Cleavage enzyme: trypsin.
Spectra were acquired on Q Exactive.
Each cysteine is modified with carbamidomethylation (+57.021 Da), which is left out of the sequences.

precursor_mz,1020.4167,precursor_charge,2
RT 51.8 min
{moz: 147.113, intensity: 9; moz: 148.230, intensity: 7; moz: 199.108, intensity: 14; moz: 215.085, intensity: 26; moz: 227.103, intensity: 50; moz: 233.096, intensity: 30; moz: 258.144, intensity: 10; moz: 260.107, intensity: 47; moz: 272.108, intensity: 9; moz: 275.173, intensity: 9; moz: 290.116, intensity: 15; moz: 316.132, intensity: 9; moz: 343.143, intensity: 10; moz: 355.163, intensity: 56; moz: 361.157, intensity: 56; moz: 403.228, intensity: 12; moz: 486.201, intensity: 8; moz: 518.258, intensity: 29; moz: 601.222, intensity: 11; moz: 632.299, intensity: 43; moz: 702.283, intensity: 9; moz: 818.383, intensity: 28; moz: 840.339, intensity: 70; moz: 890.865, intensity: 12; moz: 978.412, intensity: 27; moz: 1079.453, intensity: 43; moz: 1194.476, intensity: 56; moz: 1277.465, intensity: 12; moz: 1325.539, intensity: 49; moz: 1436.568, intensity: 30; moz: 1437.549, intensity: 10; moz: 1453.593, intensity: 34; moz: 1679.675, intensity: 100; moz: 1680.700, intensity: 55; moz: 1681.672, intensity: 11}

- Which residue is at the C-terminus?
  K, lysine.

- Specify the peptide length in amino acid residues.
  It has 17 residues.

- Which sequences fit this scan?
  AGMTPEQMDTCWNDQQK (0.99)

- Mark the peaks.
  147.113 -> y1+, 275.173 -> y2+, 403.228 -> y3+, 518.258 -> y4+, 632.299 -> y5+, 818.383 -> y6+, 978.412 -> y7+, 1079.453 -> y8+, 1194.476 -> y9+, 1325.539 -> y10+, 1453.593 -> y11+, 1679.675 -> y13+, 840.339 -> y13++, 890.865 -> y14++, 260.107 -> b3+, 361.157 -> b4+, 258.144 -> y2-NH3+, 1436.568 -> y11-NH3+, 343.143 -> b4-H2O+, 199.108 -> int. TP, 215.085 -> int. MT-H2O, 227.103 -> int. PE, 233.096 -> int. MT, 272.108 -> int. GMT-H2O, 290.116 -> int. GMT, 355.163 -> int. PEQ, 486.201 -> int. PEQM

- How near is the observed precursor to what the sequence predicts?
  The m/z should be 1020.4164 in theory, so the error is +0.3 ppm.